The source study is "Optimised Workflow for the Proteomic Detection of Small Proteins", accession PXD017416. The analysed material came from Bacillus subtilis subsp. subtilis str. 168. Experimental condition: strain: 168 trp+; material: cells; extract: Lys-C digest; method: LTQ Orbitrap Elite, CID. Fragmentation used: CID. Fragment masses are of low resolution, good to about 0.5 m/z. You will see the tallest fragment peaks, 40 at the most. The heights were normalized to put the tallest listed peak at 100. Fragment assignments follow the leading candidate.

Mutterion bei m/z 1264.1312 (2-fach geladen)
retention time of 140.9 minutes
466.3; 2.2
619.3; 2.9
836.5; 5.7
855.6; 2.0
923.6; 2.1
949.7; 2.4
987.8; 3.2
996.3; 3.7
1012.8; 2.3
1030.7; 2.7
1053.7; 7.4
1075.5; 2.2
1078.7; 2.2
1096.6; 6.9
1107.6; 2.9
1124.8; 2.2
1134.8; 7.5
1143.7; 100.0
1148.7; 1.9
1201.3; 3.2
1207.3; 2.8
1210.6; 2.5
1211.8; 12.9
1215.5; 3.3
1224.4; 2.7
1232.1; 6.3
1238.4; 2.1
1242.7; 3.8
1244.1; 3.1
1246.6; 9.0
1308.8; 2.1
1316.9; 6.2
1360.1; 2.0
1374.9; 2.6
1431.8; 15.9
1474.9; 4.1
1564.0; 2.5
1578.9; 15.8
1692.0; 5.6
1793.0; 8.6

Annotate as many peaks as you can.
{"1053.7": "y10", "1124.8": "y11 +A", "1211.8": "y12 +S", "1374.9": "y13 +Y", "1431.8": "y14 +G", "1578.9": "y15 +F", "1793.0": "y17 +TL", "1030.7": "y20^2 +GPL", "1143.7": "y22^2 +PE", "949.7": "b9", "1316.9": "b12 +FGY", "1474.9": "b14 +SA", "1134.8": "y22-H2O^2", "1078.7": "b10-H2O"}

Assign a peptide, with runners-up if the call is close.
1. LQPEGPLTLFGYSAGC(+57.02)SLAFEAAK, 99%

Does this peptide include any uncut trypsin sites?
There are none.

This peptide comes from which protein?
Surfactin synthase subunit 3 (srfAC, Q08787), residues 1108 to 1131.

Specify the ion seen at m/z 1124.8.
m/z: 1124.8 | Ion: y11 | Description: the last 11 residues (AGCSLAFEAAK), charge 1+